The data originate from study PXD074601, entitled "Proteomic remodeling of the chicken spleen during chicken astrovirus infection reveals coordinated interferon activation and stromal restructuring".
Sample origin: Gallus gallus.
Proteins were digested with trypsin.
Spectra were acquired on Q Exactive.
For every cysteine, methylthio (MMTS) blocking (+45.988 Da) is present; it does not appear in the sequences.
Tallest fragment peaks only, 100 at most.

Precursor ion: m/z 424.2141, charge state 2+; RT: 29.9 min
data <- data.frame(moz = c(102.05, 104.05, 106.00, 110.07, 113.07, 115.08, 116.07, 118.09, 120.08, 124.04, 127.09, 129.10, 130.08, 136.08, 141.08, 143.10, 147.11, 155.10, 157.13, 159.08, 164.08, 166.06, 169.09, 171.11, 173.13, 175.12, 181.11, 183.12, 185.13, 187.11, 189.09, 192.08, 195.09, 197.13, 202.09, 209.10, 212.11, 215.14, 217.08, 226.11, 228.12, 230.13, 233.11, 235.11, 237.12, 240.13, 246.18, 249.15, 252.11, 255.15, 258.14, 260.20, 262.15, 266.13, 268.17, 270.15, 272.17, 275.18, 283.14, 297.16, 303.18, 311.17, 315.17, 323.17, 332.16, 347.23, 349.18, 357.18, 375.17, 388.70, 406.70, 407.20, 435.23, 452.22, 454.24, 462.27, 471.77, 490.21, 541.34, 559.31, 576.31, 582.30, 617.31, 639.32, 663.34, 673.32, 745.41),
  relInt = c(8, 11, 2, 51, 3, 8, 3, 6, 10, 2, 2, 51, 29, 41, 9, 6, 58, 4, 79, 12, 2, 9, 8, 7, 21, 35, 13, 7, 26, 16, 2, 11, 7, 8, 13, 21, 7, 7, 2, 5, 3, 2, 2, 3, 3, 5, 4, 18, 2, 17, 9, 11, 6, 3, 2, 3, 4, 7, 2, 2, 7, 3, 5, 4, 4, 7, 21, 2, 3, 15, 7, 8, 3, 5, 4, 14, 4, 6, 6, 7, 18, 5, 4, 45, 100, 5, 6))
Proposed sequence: AHGFYPR
Match confidence: 0.99
Formula: C40H54N12O9 | Calculated mass: 846.4137 Da | Precursor mass error: -0.0 ppm | Share of listed intensity explained: 25% | Backbone bonds with an ion: 6 of 6 | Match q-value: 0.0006 | Order not fixed by the main ion series: none
Interpreted peaks: 110.07 immonium H, 120.08 immonium F, 136.08 immonium Y, 175.12 y1, 181.11 a2, 209.10 b2, 255.15 y2-NH3, 266.13 b3, 272.17 y2, 283.14 y4-NH3 2+, 388.70 y6 2+, 435.23 y3, 582.30 y4, 639.32 y5